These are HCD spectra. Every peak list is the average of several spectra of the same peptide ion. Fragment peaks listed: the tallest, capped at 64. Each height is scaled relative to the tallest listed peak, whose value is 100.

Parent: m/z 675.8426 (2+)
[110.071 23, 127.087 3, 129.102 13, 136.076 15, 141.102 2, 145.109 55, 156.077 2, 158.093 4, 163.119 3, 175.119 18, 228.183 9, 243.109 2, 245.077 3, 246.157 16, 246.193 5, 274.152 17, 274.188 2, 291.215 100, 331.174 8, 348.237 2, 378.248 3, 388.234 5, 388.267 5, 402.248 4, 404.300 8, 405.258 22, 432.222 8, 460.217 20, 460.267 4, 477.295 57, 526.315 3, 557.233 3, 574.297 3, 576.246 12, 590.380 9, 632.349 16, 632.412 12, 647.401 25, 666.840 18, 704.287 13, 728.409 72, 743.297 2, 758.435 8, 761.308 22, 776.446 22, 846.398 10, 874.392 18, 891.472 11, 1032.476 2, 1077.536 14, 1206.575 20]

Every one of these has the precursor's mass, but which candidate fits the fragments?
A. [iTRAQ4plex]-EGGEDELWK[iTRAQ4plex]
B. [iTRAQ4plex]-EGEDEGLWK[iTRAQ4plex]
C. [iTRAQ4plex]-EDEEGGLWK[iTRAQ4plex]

Which one? B, [iTRAQ4plex]-EGEDEGLWK[iTRAQ4plex]. How many b and y ions match? 8 for A, 13 for B and 9 for C.

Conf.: 99%
Peak assignments: {"145.109": "tag ion", "245.077": "int(ED)", "246.157": "a1", "274.152": "b1", "274.188": "y1-NH3", "291.215": "y1", "331.174": "b2", "432.222": "a3", "460.217": "b3", "460.267": "y2-NH3", "477.295": "y2", "557.233": "b4-H2O", "590.380": "y3", "647.401": "y4", "666.840": "prec-H2O²⁺", "704.287": "b5", "743.297": "b6-H2O", "758.435": "y5-H2O", "761.308": "b6", "776.446": "y5", "846.398": "a7", "874.392": "b7", "891.472": "y6", "1077.536": "y8"}